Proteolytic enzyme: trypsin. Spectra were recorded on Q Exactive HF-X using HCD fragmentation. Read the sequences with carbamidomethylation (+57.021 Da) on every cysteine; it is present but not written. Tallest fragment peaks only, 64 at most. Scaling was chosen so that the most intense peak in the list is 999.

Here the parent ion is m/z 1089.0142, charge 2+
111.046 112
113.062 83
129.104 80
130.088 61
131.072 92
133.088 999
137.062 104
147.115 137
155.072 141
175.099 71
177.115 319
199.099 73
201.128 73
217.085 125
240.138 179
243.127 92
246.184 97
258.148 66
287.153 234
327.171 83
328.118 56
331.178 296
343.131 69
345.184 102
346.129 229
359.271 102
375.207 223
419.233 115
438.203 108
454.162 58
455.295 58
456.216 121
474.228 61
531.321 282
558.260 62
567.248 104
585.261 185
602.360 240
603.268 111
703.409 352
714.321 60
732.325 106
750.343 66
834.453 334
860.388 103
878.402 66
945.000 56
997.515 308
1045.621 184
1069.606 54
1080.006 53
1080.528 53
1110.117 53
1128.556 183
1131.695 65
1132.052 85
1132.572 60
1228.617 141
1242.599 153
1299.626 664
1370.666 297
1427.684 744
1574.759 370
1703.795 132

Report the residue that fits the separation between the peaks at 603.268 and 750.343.
Difference 147.075, in line with phenylalanine (F) (residue mass 147.068).

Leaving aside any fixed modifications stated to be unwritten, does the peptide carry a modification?
Modifications to report: none.

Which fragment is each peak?
- y1-H2O+, 129.10
- y1-NH3+, 130.09
- y1+, 147.12
- internal SL, 201.13
- internal SE, 217.09
- b3-H2O+, 240.14
- y2+, 246.18
- b3+, 258.15
- b4-H2O+, 327.17
- internal SEE-H2O, 328.12
- b4+, 345.18
- internal SEE, 346.13
- y3+, 359.27
- b5-H2O+, 456.22
- b5+, 474.23
- y5+, 531.32
- b6-H2O+, 585.26
- y6+, 602.36
- b6+, 603.27
- y7+, 703.41
- b7-H2O+, 732.33
- b7+, 750.34
- y8+, 834.45
- b9-H2O+, 860.39
- b9+, 878.40
- y9+, 997.52
- p-H2O++, 1080.01
- y10+, 1128.56
- y11+, 1242.60
- y12+, 1299.63
- y13+, 1370.67
- y14+, 1427.68
- y15+, 1574.76
- y16+, 1703.80

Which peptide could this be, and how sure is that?
GSLSEEFGAGNMYMTAGDLVK
Match confidence: 99%
Could also be: nothing close

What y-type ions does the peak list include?
y1, y2, y3, y5, y6, y7, y8, y9, y10, y11, y12, y13, y14, y15 and y16.

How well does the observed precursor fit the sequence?
Since the calculated m/z is 1088.9981, the error works out to +14.8 ppm.